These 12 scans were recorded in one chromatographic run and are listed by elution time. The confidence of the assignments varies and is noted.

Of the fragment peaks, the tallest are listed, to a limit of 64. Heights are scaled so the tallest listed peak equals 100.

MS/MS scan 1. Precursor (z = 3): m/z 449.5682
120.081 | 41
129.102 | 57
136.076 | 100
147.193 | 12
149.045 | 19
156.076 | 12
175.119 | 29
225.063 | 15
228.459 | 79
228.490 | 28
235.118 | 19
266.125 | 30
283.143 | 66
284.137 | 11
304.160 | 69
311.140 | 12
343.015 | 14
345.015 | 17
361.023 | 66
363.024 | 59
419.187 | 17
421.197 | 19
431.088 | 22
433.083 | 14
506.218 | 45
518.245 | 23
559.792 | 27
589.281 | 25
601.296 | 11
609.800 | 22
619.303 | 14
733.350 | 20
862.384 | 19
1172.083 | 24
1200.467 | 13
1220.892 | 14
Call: KLDKENLSDER
Confidence in the match: 99%
Close rivals: none
Modified residues: none
Backbone bonds with an ion: 8 of 10
Protein: Regulator of nonsense transcripts 3B (UPF3B, Q9BZI7)
Precursor neutral mass: 1345.683 Da
Order taken from the database: L2-K4
Fragment ions: 175.12 y_1; 304.16 y_2; 419.19 y_3; 506.22 y_4; 601.30 y_5-H2O; 609.80 y_10++; 619.30 y_5; 733.35 y_6; 862.38 y_7

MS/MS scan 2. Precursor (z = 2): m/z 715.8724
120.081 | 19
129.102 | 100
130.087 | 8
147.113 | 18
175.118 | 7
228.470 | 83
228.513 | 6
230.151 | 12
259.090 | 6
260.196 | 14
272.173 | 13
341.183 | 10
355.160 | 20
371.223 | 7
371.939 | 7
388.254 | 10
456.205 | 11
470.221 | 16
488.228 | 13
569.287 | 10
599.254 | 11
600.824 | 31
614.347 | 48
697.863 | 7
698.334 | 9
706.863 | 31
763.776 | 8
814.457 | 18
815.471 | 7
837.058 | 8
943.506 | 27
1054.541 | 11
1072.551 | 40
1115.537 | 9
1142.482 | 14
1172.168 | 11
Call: ETKEEVTPEQLK
Confidence in the match: 99%
Close rivals: none
Modified residues: none
Backbone bonds with an ion: 8 of 11
Protein: Probable U3 small nucleolar RNA-associated protein 11 (UTP11, Q9Y3A2)
Precursor neutral mass: 1429.730 Da
Order taken from the database: E1-T2, V6-T7, P8-E9
Fragment ions: 129.10 y_1-H2O; 130.09 y_1-NH3; 147.11 y_1; 230.15 int. TK; 259.09 int. EE; 260.20 y_2; 341.18 b_3-H2O; 355.16 int. PEQ; 371.22 y_3-NH3; 388.25 y_3; 456.21 int. TPEQ; 470.22 b_4-H2O; 488.23 b_4; 600.82 y_10++; 614.35 y_5; 698.33 b_6-H2O; 706.86 parent-H2O++; 814.46 y_7; 943.51 y_8; 1054.54 y_9-H2O; 1072.55 y_9

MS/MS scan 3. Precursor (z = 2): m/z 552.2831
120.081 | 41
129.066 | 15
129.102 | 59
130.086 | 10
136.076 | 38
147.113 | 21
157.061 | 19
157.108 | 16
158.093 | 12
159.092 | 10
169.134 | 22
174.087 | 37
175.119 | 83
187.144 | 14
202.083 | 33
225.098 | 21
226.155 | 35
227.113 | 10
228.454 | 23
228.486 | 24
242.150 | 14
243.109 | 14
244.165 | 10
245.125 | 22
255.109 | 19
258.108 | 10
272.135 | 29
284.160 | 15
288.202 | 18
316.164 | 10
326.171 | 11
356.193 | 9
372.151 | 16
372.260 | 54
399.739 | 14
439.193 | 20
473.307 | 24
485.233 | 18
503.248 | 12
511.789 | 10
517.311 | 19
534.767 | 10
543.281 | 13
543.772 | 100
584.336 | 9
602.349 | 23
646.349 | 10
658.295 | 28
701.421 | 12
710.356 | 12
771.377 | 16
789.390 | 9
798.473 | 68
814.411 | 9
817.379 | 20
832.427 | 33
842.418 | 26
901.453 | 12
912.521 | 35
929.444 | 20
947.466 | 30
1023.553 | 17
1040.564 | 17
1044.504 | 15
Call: RDWEAIASR
Confidence in the match: 99%
Close rivals: none
Modified residues: none
Backbone bonds with an ion: 8 of 8
Protein: YLP motif-containing protein 1 (YLPM1, P49750)
Precursor neutral mass: 1102.552 Da
Order taken from the database: none
Fragment ions: 157.11 y_1-H2O; 158.09 y_1-NH3; 159.09 imm(W); 175.12 y_1; 245.13 y_2-NH3; 255.11 b_2-NH3; 272.14 b_2; 316.16 y_3-NH3; 517.31 y_5; 543.28 parent-H2O++; 543.77 parent-NH3++; 646.35 y_6; 658.30 b_5; 771.38 b_6; 814.41 y_7-H2O; 832.43 y_7; 842.42 b_7; 901.45 a_8; 929.44 b_8; 947.47 y_8
Further peaks fit a co-eluting peptide: NSSTIIQNPVETPKK/3 at m/z 552.64, with 147.11 y_1; 202.08 b_2; 372.26 y_3; 473.31 y_4; 503.25 b_5; 602.35 y_5; 701.42 y_6; 798.47 y_7; 912.52 y_8

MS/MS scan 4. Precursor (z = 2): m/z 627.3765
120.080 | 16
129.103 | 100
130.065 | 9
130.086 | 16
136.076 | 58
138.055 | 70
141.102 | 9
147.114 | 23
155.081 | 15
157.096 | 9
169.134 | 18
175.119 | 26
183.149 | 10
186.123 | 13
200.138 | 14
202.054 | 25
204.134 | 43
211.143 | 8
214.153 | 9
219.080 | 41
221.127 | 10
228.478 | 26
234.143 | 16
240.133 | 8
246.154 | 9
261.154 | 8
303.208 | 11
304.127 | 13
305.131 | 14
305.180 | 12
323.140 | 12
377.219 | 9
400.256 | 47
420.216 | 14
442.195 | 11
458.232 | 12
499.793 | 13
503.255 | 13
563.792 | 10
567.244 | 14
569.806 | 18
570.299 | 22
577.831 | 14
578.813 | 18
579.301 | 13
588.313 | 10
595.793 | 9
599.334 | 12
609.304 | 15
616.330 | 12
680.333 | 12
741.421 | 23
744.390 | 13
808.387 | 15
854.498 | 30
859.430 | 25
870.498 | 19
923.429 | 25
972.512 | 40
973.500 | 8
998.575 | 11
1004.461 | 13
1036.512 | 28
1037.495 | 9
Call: VGVKEEVLPVGK
Confidence in the match: 99%
Close rivals: none
Modified residues: none
Backbone bonds with an ion: 8 of 11
Protein: Proliferation marker protein Ki-67 (MKI67, P46013)
Precursor neutral mass: 1252.738 Da
Order taken from the database: V1-G2, E5-V7
Fragment ions: 129.10 a_2; 130.09 y_1-NH3; 147.11 y_1; 157.10 b_2; 186.12 y_2-H2O; 204.13 y_2; 303.21 y_3; 400.26 y_4; 499.79 y_9++; 741.42 b_7; 854.50 b_8; 870.50 y_8; 998.58 y_9

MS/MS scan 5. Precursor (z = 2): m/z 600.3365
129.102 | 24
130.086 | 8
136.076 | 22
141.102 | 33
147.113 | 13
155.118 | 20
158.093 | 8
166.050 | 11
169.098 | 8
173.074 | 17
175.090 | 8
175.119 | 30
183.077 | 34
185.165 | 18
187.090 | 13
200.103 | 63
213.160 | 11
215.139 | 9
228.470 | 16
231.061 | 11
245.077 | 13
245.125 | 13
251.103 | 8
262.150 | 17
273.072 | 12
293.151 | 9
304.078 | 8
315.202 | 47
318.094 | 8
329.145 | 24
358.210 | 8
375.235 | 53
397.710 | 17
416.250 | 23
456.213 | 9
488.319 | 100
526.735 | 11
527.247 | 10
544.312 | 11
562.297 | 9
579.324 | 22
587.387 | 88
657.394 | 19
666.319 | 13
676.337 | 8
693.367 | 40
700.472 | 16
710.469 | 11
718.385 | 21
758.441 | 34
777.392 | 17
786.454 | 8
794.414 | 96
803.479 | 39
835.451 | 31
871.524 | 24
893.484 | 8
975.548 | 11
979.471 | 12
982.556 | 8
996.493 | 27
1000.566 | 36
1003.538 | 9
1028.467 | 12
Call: AQELTLQTPAK
Confidence in the match: 99%
Close rivals: none
Modified residues: none
Backbone bonds with an ion: 8 of 10
Protein: Lysine-specific demethylase 4D (KDM4D, Q6B0I6)
Precursor neutral mass: 1198.658 Da
Order taken from the database: A1-Q2, P9-A10
Fragment ions: 129.10 y_1-H2O; 130.09 y_1-NH3; 147.11 y_1; 183.08 b_2-NH3; 200.10 b_2; 315.20 y_3; 329.15 b_3; 416.25 y_4; 544.31 y_5; 657.39 y_6; 758.44 y_7; 871.52 y_8; 982.56 y_9-H2O; 1000.57 y_9

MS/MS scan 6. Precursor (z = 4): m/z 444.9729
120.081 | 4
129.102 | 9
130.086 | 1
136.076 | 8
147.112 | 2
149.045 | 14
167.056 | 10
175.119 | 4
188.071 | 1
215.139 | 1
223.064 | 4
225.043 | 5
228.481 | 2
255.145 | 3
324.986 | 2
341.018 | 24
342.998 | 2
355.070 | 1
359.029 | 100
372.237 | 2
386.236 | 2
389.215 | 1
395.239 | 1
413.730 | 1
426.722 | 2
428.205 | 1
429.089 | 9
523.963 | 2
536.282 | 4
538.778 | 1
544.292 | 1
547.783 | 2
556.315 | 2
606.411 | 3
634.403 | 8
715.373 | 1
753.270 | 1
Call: no reliable match
Precursor neutral mass: 1775.862 Da

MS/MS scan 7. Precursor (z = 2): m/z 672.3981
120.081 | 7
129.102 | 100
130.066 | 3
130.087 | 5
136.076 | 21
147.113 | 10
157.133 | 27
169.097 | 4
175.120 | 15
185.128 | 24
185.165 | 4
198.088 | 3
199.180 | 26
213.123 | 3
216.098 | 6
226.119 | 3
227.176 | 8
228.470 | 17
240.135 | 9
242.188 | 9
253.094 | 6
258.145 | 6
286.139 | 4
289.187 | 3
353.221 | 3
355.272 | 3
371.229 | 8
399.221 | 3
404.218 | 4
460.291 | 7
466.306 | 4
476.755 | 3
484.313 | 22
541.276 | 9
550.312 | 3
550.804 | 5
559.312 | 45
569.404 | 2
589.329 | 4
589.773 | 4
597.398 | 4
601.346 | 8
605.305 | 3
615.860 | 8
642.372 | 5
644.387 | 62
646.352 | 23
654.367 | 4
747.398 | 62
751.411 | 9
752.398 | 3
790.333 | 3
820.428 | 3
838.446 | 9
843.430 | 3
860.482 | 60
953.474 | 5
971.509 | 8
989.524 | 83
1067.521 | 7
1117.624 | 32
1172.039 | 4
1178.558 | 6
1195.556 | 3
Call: LLKEITGETALR
Confidence in the match: 99%
Close rivals: none
Modified residues: none
Backbone bonds with an ion: 9 of 11
Protein: Integrator complex subunit 6-like (INTS6L, Q5JSJ4)
Precursor neutral mass: 1342.782 Da
Order taken from the database: T9-L11
Fragment ions: 175.12 y_1; 199.18 a_2; 227.18 b_2; 240.14 int. KE-H2O; 242.19 int. LK; 258.15 int. KE; 353.22 int. LKE-H2O; 355.27 b_3; 371.23 int. LKE; 460.29 y_4; 466.31 b_4-H2O; 484.31 b_4; 550.31 y_10-H2O++; 550.80 y_10-NH3++; 559.31 y_10++; 569.40 a_5; 589.33 y_5; 597.40 b_5; 615.86 y_11++; 646.35 y_6; 747.40 y_7; 860.48 y_8; 971.51 y_9-H2O; 989.52 y_9; 1117.62 y_10
Further peaks fit a co-eluting peptide: ALVNTTGYQNDSPLHDAAK/3 at m/z 672.33, with 147.11 y_1; 185.13 b_2; 289.19 y_3; 541.28 y_5; 751.41 y_7; 838.45 y_8; 953.47 y_9

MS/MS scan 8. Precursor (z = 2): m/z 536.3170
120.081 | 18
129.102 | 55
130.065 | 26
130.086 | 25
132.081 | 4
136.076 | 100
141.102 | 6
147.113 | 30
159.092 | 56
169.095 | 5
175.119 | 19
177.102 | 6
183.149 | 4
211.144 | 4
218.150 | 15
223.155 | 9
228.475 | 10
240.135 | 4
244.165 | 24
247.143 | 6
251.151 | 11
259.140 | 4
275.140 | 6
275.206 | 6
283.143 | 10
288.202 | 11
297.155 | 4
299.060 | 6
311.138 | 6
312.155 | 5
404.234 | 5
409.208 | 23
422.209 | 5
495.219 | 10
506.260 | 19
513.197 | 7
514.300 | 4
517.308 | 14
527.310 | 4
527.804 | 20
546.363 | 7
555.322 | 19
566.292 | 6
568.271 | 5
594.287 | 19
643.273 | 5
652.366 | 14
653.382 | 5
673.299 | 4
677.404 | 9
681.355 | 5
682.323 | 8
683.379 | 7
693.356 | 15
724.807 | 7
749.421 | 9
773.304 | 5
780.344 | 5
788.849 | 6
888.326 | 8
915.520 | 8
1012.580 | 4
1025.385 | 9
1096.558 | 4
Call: RGLLDQLTR
Confidence in the match: 90%
Close rivals: none
Modified residues: none
Backbone bonds with an ion: 4 of 8
Protein: Integrator complex subunit 6-like (INTS6L, Q5JSJ4)
Precursor neutral mass: 1070.619 Da
Order taken from the database: G2-D5, L7-T8
Fragment ions: 175.12 y_1; 259.14 y_2-NH3; 517.31 y_4; 527.31 parent-H2O++; 527.80 parent-NH3++; 555.32 b_5; 683.38 b_6; 915.52 y_8
Further peaks fit a co-eluting peptide: HIDEVVYPPPVDPK/3 at m/z 535.61, with 147.11 y_1; 244.17 y_2; 251.15 b_2; 495.22 b_4; 594.29 b_5; 652.37 y_6; 693.36 b_6

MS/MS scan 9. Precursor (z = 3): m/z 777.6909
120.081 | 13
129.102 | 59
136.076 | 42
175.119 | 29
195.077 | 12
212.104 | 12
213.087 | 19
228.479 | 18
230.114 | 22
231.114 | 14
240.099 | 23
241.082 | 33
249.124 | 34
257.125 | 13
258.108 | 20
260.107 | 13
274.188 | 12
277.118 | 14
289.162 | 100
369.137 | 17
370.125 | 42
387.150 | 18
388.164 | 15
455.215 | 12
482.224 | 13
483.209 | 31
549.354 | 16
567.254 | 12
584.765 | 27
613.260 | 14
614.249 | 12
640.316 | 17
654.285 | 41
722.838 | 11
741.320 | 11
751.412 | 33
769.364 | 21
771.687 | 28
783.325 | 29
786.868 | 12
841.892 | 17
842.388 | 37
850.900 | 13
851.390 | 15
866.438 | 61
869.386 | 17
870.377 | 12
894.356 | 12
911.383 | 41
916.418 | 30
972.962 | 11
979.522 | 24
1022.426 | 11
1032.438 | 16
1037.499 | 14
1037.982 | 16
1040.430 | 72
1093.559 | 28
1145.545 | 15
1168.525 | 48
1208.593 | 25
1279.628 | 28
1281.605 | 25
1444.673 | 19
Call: QEELMQQYLKEQESYDNR
Confidence in the match: 99%
Close rivals: none
Modified residues: none
Backbone bonds with an ion: 15 of 17
Protein: Corepressor interacting with RBPJ 1 (CIR1, Q86X95)
Precursor neutral mass: 2330.051 Da
Order taken from the database: Q1-E2, Y15-D16
Fragment ions: 136.08 imm(Y); 175.12 y_1; 230.11 a_2; 240.10 b_2-H2O; 241.08 b_2-NH3; 257.13 int. QQ; 258.11 b_2; 260.11 int. MQ; 289.16 y_2; 369.14 b_3-H2O; 370.13 b_3-NH3; 387.15 b_3; 388.16 int. MQQ; 482.22 b_4-H2O; 483.21 b_4-NH3; 567.25 y_4; 584.77 y_9++; 613.26 b_5-H2O; 614.25 b_5-NH3; 654.29 y_5; 722.84 y_11++; 741.32 b_6-H2O; 771.69 parent-H2O+++; 783.33 y_6; 786.87 y_12++; 841.89 y_13-H2O++; 842.39 y_13-NH3++; 850.90 y_13++; 869.39 b_7-H2O; 894.36 y_7-NH3; 911.38 y_7; 916.42 y_14++; 972.96 y_15++; 1022.43 y_8-H2O; 1032.44 b_8-H2O; 1040.43 y_8; 1168.53 y_9; 1281.61 y_10; 1444.67 y_11

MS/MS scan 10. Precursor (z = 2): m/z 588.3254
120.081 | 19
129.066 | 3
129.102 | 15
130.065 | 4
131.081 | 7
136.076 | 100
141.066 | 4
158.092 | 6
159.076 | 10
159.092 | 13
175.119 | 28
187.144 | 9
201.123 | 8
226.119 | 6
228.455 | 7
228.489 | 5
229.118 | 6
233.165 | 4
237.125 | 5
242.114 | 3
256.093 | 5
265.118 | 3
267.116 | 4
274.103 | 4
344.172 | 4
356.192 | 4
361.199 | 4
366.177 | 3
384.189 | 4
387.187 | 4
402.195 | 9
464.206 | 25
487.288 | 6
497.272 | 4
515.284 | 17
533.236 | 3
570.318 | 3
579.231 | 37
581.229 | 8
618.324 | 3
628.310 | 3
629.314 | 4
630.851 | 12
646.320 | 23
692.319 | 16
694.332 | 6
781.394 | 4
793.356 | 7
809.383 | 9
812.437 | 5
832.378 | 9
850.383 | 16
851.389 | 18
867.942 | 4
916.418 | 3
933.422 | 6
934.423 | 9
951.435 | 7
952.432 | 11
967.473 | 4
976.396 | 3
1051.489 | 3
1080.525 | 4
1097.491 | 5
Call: no peptide assigned
Precursor neutral mass: 1174.636 Da

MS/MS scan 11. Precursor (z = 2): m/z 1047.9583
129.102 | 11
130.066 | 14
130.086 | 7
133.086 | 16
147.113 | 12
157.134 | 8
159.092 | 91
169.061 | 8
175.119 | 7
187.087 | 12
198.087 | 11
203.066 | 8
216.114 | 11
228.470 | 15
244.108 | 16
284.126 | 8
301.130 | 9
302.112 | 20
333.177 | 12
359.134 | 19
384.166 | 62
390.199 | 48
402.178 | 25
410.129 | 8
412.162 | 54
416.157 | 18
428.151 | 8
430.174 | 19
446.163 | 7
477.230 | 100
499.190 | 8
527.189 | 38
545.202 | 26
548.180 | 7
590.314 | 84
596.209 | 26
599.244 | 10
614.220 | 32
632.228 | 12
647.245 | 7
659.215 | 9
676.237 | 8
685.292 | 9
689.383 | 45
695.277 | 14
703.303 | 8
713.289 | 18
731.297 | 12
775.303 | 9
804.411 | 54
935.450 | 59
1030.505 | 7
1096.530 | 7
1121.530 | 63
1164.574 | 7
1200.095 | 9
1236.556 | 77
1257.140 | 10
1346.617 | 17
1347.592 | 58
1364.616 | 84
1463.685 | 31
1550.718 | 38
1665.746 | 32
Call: EGGWDSVQDWMDVLSGGEK
Confidence in the match: 99%
Close rivals: none
Modified residues: none
Backbone bonds with an ion: 14 of 18
Protein: ATP-binding cassette sub-family D member 3 (ABCD3, P28288)
Precursor neutral mass: 2093.902 Da
Order taken from the database: E1-W4, G17-E18
Fragment ions: 129.10 y_1-H2O; 130.09 y_1-NH3; 147.11 y_1; 159.09 imm(W); 169.06 b_2-H2O; 203.07 int. DS; 216.11 int. GW-CO; 244.11 int. GW; 301.13 int. GGW; 302.11 int. WD; 333.18 y_3; 359.13 int. GWD; 390.20 y_4; 402.18 a_4; 412.16 b_4-H2O; 416.16 int. GGWD; 430.17 b_4; 477.23 y_5; 527.19 b_5-H2O; 545.20 b_5; 548.18 int. DWMD; 590.31 y_6; 614.22 b_6-H2O; 632.23 b_6; 689.38 y_7; 703.30 a_7; 713.29 b_7-H2O; 731.30 b_7; 804.41 y_8; 935.45 y_9; 1121.53 y_10; 1236.56 y_11; 1346.62 y_12-H2O; 1347.59 y_12-NH3; 1364.62 y_12; 1463.69 y_13; 1550.72 y_14; 1665.75 y_15

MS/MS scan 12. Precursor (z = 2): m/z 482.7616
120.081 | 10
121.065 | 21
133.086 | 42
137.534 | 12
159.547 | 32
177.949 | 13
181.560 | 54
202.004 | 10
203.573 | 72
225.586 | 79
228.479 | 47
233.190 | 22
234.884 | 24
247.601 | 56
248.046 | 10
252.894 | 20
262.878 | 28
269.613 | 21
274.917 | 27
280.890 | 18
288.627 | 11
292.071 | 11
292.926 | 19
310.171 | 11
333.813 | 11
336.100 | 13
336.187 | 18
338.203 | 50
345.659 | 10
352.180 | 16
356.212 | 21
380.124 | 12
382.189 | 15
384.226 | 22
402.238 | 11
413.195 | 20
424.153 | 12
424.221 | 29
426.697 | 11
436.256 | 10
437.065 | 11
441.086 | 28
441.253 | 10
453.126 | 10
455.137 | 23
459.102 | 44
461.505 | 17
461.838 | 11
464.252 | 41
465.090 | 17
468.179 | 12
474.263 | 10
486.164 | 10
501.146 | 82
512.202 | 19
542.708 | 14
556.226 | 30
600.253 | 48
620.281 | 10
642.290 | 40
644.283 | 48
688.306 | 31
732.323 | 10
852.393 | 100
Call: not identified
Precursor neutral mass: 963.509 Da

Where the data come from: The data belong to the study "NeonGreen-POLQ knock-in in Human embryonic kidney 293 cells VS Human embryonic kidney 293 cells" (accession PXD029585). The origin of the sample is Homo sapiens. Sample details: strain: HEK-293T; material: nuclear extract; extract: mNeonGreen-Trap immunoprecipitation. The proteins underwent trypsin digestion. Data were collected with HCD fragmentation on Orbitrap Exploris 480.